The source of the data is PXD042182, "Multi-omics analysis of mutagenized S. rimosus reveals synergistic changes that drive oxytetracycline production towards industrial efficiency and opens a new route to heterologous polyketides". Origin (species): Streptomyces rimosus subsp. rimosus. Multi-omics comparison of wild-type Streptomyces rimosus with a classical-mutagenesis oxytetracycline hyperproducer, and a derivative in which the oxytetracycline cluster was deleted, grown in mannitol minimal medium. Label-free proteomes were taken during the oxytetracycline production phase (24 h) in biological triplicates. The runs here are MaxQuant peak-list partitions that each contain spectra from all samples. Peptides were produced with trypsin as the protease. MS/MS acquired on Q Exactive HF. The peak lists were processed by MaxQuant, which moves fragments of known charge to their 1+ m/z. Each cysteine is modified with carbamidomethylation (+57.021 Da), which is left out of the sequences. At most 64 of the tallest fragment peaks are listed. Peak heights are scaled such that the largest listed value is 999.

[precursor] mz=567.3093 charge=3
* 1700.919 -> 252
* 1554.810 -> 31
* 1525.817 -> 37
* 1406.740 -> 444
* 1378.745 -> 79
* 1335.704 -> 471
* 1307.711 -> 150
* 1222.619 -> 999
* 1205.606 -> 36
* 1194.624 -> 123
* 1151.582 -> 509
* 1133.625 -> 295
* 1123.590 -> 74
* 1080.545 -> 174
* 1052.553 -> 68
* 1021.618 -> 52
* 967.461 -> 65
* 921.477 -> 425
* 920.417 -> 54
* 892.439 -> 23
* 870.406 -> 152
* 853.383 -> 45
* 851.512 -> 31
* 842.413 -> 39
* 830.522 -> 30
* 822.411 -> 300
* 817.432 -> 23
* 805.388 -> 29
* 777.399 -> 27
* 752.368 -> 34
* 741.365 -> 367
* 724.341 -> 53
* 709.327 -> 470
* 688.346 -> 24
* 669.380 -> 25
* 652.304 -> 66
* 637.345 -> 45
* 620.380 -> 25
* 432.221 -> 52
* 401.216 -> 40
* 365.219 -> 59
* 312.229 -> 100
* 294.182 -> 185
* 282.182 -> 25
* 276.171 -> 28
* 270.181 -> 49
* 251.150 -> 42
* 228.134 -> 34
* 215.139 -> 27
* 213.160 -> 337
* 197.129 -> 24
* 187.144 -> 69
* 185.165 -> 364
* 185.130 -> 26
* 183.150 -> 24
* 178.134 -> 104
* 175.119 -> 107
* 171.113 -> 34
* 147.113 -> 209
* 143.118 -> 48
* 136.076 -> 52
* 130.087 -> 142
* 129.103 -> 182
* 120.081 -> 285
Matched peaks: 147.11 (y1), 294.18 (y2), 365.22 (y3), 620.38 (y6), 830.52 (y8), 741.37 (b6), 870.41 (b7), 967.46 (b8), 1080.55 (b9), 1151.58 (b10), 1222.62 (b11), 1335.70 (b12), 1406.74 (b13), 129.10 (y1-H2O), 130.09 (y1-NH3), 276.17 (y2-H2O), 1525.82 (y14-H2O), 724.34 (b6-NH3), 853.38 (b7-NH3), 842.41 (a7), 1052.55 (a9), 1123.59 (a10), 1194.62 (a11), 1307.71 (a12), 1378.75 (a13), 185.13 (LA internal), 282.18 (PLA internal), 120.08 (Imm-F)
Candidate: RRPSEDEPLAALAFK (99%)
Modifications: none
Chemical formula: C75H122N22O23
Bonds covered: 9 of 14
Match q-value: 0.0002
Source protein: Elongation factor G (fusA1, A0ABY3Z3I9)
Protein's organism: Streptomyces rimosus
Observed mass: 1698.906 Da